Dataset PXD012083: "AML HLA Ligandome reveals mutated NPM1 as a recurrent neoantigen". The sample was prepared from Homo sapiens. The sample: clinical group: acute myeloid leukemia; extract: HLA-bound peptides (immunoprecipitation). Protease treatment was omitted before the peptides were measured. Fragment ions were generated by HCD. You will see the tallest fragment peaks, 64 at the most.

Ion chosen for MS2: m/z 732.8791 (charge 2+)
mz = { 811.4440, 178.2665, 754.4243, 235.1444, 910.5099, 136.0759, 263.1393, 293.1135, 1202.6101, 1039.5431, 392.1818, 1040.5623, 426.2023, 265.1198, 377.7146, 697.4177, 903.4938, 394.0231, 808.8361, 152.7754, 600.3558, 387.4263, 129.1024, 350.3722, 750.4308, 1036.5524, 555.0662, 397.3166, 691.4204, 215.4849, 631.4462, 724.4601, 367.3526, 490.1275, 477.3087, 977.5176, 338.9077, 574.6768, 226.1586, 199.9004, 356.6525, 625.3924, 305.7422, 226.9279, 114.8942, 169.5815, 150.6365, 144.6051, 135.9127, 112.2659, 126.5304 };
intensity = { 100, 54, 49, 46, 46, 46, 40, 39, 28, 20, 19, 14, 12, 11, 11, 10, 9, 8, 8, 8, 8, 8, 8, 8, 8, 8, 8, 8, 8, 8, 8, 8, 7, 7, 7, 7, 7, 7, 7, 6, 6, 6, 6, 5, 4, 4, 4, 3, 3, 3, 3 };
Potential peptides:
#1 YVYEVGPGPGGITR [highly likely]
Modified residues: none
Formula: C67H101N17O20
Monoisotopic mass: 1463.7409 Da
Precursor mass error: +1.9 ppm
Matched intensity: 60%
Cleavages seen: 5 of 13
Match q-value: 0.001
Protein match: Dimethyladenosine transferase 1, mitochondrial (TFB1M, Q8WVM0)
Measured neutral mass: 1463.744 Da
Order not fixed by the main ion series: Y1-V2, P7-R14
Annotation: y8 (754.42), y8++ (377.71), y9 +G (811.44), y10 +V (910.51), y11 +E (1039.54), y12 +Y (1202.61), b2 +YV (263.14), b3 +Y (426.20), a2 (235.14), int YE-CO (265.12), int YE (293.11), int VYE (392.18), Y immonium (136.08)